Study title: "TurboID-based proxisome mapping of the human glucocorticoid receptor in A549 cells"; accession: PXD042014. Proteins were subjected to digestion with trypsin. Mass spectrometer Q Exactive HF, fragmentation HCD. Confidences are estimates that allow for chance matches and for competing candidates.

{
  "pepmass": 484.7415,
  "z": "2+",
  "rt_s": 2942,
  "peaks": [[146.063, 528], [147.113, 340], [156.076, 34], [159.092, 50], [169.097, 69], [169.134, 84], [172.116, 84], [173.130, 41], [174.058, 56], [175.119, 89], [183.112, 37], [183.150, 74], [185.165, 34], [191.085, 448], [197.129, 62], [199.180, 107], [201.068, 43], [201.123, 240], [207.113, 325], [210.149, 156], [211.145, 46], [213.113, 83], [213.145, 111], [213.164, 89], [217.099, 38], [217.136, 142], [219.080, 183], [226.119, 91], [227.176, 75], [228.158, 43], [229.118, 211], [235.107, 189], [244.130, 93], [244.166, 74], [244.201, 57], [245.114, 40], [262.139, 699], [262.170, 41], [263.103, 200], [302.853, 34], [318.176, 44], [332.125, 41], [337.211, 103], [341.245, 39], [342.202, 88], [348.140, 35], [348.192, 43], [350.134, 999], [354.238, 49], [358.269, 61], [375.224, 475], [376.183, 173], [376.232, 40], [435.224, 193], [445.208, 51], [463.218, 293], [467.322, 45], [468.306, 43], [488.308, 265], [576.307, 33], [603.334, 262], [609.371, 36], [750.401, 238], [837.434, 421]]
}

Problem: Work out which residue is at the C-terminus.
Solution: Lysine [K].

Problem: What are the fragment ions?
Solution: 147.113 [y1 +K] | 262.139 [y2 +D] | 375.224 [y3 +I] | 488.308 [y4 +I] | 603.334 [y5 +D] | 750.401 [y6 +F] | 837.434 [y7 +S] | 219.080 [b2 +MS] | 244.130 [y2-H2O] | 245.114 [y2-NH3] | 201.068 [b2-H2O] | 348.140 [b3-H2O] | 191.085 [a2] | 332.125 [internal SFD-H2O] | 342.202 [internal DII] | 350.134 [internal SFD] | 463.218 [internal SFDI]

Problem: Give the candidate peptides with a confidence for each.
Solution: MSFDIIDK (almost certain, 99%)

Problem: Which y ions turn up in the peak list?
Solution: y1, y2, y3, y4, y5, y6 and y7.